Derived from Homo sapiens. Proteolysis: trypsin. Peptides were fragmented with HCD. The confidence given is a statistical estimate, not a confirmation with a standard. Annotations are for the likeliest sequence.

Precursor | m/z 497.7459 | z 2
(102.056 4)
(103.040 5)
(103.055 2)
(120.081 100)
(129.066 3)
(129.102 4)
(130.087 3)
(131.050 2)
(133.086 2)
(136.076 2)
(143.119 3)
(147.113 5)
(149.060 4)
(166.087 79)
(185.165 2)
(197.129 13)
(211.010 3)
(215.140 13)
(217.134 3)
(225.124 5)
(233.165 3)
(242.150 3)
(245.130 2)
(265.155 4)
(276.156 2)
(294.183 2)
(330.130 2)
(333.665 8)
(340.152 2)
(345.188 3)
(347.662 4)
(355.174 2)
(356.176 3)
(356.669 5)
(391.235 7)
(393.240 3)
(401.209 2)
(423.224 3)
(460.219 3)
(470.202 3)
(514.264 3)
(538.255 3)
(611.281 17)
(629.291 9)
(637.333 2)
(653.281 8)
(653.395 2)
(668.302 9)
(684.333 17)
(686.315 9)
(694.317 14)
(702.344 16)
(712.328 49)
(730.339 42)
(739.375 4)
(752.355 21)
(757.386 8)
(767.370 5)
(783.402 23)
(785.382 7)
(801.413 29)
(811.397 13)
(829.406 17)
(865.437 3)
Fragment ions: {"y1+ +F": 166.09, "y2+ +V": 265.16, "y5+ +RDT": 637.33, "y6+ +D": 752.36, "y7+ +L": 865.44, "b4+": 514.26, "b5+ +D": 629.29, "b6+ +T": 730.34, "b7+ +V": 829.41, "b2-H2O+": 225.12, "b3-H2O+": 340.15, "b5-H2O+": 611.28, "b6-H2O+": 712.33, "b6-H2O++": 356.67, "b7-H2O+": 811.40, "a1+": 102.06, "a2+": 215.14, "a6+": 702.34, "a7+": 801.41, "Imm-F": 120.08}
Matches: {"ELDRDTVF": "99%"}
Modified residues: none
Calculated mass: 993.4767 Da
Precursor mass error: +0.5 ppm
Share of listed intensity explained: 66%
Backbone bonds with an ion: 7 of 7
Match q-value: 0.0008
Source protein: Alpha-1-antitrypsin (SERPINA1, P01009)
Cleavage: one end was not made by the enzyme